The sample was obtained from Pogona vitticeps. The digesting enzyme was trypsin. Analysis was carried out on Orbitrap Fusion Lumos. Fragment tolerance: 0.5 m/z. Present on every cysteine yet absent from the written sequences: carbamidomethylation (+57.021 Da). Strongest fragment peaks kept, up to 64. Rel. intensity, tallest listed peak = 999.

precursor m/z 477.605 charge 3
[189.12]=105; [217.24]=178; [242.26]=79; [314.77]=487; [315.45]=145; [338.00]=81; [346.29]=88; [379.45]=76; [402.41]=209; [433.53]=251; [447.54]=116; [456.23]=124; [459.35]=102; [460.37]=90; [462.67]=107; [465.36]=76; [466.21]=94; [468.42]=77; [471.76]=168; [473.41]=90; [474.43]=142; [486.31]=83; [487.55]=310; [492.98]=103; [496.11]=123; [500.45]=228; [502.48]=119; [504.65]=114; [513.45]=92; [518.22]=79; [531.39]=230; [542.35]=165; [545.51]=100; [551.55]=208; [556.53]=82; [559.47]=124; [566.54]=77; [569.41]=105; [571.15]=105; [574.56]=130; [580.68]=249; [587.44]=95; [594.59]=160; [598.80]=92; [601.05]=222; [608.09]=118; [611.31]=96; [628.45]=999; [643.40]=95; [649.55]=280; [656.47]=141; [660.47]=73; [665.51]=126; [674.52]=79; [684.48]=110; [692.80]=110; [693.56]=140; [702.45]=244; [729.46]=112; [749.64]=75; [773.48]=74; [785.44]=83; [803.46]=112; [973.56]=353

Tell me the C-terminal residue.
It is lysine (K).

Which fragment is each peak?
531.39 = y_4, 628.45 = y_5, 314.77 = y_5(2+), 729.46 = y_6, 973.56 = y_8, 487.55 = y_8(2+), 551.55 = y_9(2+), 608.09 = y_10(2+), 665.51 = y_11(2+), 217.24 = b_2, 702.45 = b_6, 803.46 = b_7, 684.48 = b_6-18, 785.44 = b_7-18, 189.12 = a_2, 402.41 = y_3 or b_7(2+), 471.76 = precursor-18(3+)

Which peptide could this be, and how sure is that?
TDLKPFTPEVRK
P(correct): 99%
Alternatives: none found

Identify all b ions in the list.
b2, b6 and b7.